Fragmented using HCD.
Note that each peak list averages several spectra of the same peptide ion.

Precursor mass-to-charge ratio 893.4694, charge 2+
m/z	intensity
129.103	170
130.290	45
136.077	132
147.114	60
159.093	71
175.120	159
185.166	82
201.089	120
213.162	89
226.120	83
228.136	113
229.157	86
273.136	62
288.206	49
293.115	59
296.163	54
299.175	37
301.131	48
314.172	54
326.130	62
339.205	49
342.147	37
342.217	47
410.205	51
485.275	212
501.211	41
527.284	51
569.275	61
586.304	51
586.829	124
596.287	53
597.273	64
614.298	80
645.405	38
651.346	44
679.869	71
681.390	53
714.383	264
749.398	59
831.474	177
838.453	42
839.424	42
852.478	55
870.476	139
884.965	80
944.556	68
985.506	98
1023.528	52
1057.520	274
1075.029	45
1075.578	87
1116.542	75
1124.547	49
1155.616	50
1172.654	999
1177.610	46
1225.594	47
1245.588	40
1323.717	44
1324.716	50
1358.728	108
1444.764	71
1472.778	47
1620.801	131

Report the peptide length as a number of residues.
It contains 15 residues.

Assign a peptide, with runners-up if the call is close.
EALNWPMIGEQLTKR
How sure: 0.99

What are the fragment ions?
159.09 imm(W); 175.12 y1+; 201.09 b2+; 228.14 internal LN; 273.14 internal NW-CO; 296.16 b3-H2O+; 299.18 internal ALN; 301.13 internal NW; 314.17 b3+; 410.21 b4-H2O+; 586.30 a5+; 586.83 y10++; 596.29 b5-H2O+; 597.27 b5-NH3+; 614.30 b5+; 645.41 y5+; 679.87 y11++; 831.47 y7+; 884.97 precursor-NH3++; 944.56 y8+; 1155.62 y10-NH3+; 1172.65 y10+; 1358.73 y11+; 1472.78 y12+

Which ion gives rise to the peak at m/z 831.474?
The signal at m/z 831.474 corresponds to y7+, namely the last 7 residues (GEQLTKR), charge 1+.

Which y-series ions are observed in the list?
y1, y5, y7, y8, y10, y11 and y12.